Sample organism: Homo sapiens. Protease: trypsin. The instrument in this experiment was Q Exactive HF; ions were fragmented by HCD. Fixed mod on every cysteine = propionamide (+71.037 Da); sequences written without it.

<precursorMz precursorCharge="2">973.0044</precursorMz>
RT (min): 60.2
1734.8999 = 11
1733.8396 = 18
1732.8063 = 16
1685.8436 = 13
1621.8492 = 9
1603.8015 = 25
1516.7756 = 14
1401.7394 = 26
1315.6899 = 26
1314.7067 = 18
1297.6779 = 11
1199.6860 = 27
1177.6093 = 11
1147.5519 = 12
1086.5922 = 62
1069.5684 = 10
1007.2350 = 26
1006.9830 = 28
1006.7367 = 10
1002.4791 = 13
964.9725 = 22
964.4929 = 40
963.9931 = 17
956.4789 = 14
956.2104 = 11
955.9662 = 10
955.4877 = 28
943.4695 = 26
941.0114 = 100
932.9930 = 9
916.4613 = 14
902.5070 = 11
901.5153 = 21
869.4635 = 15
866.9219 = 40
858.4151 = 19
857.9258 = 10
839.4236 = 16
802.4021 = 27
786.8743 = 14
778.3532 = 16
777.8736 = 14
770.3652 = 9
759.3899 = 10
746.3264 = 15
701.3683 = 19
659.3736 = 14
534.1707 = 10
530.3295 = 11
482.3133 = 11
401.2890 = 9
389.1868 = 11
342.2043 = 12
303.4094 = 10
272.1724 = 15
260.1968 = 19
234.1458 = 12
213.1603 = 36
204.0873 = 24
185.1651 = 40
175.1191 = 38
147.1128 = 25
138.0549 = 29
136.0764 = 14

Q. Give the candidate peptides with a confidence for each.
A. LVESDSDINANKEELLR
Certainty: 99%

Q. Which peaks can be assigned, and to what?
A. y9 1086.5922, precursor-NH3++ 964.4929, y15++ 866.9219, a2 185.1651, y1 175.1191, b2 213.1603, y10 1199.6860, y14++ 802.4021, y12 1401.7394, y14 1603.8015, y7 901.5153, y12++ 701.3683, y15-NH3++ 858.4151, y11 1314.7067, precursor-H2O++ 963.9931, b7 746.3264, y5 659.3736, y13 1516.7756, y16++ 916.4613, b3 342.2043, y4 530.3295, y11-NH3 1297.6779, y15-H2O++ 857.9258, y9-NH3 1069.5684, y3 401.2890

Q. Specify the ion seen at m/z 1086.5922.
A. m/z 1086.5922 = y9; the last 9 residues (NANKEELLR), charge 1+.

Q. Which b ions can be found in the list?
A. b2, b3 and b7.